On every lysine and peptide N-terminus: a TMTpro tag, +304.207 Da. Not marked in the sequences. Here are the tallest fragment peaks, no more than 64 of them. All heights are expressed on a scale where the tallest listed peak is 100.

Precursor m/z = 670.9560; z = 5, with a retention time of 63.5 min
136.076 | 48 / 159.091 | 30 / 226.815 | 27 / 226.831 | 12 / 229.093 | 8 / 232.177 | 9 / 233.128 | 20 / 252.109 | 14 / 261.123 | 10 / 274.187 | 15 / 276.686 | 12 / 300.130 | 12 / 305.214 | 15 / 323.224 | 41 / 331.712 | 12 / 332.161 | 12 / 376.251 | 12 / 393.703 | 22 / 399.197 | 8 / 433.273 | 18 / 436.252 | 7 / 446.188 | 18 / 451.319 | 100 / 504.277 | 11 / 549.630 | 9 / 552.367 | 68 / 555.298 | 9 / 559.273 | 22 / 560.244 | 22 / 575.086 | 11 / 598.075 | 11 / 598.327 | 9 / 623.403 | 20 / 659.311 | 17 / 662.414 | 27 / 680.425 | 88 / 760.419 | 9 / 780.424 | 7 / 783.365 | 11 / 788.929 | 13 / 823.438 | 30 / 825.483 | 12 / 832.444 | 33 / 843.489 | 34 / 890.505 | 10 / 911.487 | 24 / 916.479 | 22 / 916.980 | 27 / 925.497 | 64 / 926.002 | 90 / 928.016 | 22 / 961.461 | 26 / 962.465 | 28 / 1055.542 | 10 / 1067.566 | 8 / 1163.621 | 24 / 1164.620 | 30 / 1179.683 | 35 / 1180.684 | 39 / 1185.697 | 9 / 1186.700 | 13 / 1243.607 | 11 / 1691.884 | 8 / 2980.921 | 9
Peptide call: NHGHIINIGSTAGSWPYAGGNVYGATK
Assignment confidence: strong, 90%
Alternative assignments: none in contention
Mods: only the fixed ones
Molecular formula: C138[13C]14H230N38[15N]4O43
Theoretical neutral mass: 3349.7453 Da
Share of listed intensity explained: 45%
Bond coverage: 9 of 26
Neutral mass: 3349.744 Da
Order taken from the database: N1-A12, W15-Y17, A18-V22
Peak annotations:
mz,ion
451.319,y1
680.425,y4
552.367,y2
136.076,immonium Y
843.489,y5
832.444,b14^2+
823.438,b14-H2O^2+
159.091,immonium W
662.414,y4-H2O
560.244,int. PYAGGN
233.128,int. PY-CO
623.403,y3
305.214,cleaved tag
788.929,b13^2+
331.712,y4-H2O^2+
300.130,int. AGGN
825.483,y5-H2O
276.686,y2^2+
332.161,int. PYA
261.123,int. PY
1055.542,b17^2+
760.419,b12^2+
555.298,b14^3+
229.093,int. GGN

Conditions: The proteins had been digested by trypsin. Spectrometer: Orbitrap Fusion Lumos.